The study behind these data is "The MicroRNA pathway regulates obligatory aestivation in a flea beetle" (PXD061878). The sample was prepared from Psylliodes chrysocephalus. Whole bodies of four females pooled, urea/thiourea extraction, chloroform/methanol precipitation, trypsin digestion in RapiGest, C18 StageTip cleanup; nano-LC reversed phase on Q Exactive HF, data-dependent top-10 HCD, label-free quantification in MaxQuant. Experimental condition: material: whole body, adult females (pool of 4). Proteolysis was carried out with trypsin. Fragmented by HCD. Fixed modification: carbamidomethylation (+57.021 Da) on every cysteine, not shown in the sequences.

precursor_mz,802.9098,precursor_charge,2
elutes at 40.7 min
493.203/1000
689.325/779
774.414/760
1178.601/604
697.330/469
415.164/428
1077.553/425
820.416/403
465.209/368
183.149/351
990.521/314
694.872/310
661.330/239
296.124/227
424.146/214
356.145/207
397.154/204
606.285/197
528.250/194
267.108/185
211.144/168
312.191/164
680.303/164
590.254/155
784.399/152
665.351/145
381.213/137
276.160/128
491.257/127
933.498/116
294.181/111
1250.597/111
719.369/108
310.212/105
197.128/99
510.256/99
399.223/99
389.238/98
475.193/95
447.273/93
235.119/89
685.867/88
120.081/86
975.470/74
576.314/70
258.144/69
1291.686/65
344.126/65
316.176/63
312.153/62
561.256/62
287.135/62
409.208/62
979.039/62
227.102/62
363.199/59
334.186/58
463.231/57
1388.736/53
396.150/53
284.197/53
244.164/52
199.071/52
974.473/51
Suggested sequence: ESPITSGITLDQTSR
Reliability: 99%
Other contenders: nothing close
Modified residues: none; Calculated mass: 1603.8053 Da; Precursor mass error: -0.2 ppm; Cleavages seen: 11 of 14; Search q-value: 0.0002; Species: Psylliodes chrysocephalus; Measured neutral mass: 1603.805 Da; Residues the ladder does not order: E1-S2, T13-R15
Ions assigned:
- 199.071: b(2)-H2O
- 258.144: int(SGI)
- 294.181: int(PIT-H2O)
- 296.124: b(3)-H2O
- 312.191: int(PIT)
- 363.199: y(3)
- 399.223: int(SPIT)
- 409.208: b(4)-H2O
- 491.257: y(4)
- 510.256: b(5)-H2O
- 606.285: y(5)
- 685.867: y(13)-H2O++
- 694.872: y(13)++
- 719.369: y(6)
- 820.416: y(7)
- 933.498: y(8)
- 990.521: y(9)
- 1077.553: y(10)
- 1178.601: y(11)
- 1291.686: y(12)
- 1388.736: y(13)